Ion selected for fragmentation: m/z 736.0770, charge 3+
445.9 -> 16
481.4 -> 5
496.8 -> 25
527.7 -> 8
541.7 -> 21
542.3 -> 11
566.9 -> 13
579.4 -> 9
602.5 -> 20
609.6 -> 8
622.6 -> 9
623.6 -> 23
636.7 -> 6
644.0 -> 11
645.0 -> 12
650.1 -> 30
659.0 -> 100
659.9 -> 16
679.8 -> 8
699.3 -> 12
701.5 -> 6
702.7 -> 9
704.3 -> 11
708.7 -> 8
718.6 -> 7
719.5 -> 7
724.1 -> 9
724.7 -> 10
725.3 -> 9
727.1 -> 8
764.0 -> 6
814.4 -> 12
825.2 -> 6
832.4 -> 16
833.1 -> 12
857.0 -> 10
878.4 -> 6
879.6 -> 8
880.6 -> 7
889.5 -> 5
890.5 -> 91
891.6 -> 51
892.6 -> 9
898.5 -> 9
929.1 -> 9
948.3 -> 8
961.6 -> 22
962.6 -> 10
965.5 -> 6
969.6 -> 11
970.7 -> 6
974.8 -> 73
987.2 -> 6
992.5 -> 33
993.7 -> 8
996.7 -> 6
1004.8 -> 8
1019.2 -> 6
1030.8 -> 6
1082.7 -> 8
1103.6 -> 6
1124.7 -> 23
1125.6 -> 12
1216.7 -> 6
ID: GKEVQKDIAIYAPLTGEFVK
Reliability: fairly high
Mass error: +2.1 ppm | Precursor neutral mass: 2205.209 Da | Order not fixed by the main ion series: G1-Q5, K6-I8, P13-L14, G16-V19
Peak assignments: 445.9 y8²⁺, 481.4 y9²⁺, 542.3 b5, 579.4 y5, 623.6 b11²⁺, 650.1 b12-H2O²⁺, 659.0 b12²⁺, 764.0 b14²⁺, 814.4 b15²⁺, 833.1 y15²⁺, 890.5 y8, 891.6 y8 iso1, 898.5 b8, 961.6 y9, 962.6 y9 iso1, 969.6 b9, 970.7 b9 iso1, 1030.8 b19²⁺, 1082.7 b10, 1124.7 y10, 1125.6 y10 iso1

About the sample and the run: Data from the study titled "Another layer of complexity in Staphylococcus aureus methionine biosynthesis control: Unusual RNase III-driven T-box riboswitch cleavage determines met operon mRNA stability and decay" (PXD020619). Sample from Staphylococcus aureus subsp. aureus str. Newman. Experimental condition: strain: Newman; material: cells; medium: chemically defined medium without methionine; treatment: methionine addition after methionine deprivation; dose: 10 mM methionine; time: 240 min after methionine addition; method: Orbitrap Elite, label-free. The enzyme used for digestion was trypsin. Fragmentation: CID. Fragment tolerance: 0.5 m/z.